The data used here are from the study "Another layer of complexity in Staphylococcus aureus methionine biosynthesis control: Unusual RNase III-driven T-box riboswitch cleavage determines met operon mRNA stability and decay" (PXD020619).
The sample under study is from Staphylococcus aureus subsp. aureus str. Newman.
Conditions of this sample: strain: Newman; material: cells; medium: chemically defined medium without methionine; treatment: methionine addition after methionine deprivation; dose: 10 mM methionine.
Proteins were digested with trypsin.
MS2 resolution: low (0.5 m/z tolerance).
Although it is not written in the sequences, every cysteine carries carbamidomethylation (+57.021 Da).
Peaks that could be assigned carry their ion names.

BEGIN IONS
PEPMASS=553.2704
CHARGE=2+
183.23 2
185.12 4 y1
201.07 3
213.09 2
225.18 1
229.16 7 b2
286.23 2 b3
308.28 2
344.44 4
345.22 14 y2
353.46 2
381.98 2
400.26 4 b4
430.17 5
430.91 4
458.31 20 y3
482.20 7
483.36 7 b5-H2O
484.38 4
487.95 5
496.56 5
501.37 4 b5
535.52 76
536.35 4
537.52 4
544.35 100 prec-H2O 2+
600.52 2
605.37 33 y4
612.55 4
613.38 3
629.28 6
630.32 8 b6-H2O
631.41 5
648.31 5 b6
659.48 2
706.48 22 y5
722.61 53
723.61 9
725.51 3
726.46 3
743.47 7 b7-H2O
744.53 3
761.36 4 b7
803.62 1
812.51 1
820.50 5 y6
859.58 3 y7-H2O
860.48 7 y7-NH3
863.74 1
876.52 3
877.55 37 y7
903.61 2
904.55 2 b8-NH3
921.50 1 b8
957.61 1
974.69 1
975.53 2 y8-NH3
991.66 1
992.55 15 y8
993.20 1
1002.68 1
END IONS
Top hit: IDGNTFICR[Label:13C(6)15N(4)] (prob. 50%); or IDGNTFLCR[Label:13C(6)15N(4)] (prob. 50%)
The I/L forms fit the peaks equally well.
Neutral mass: 1104.526 Da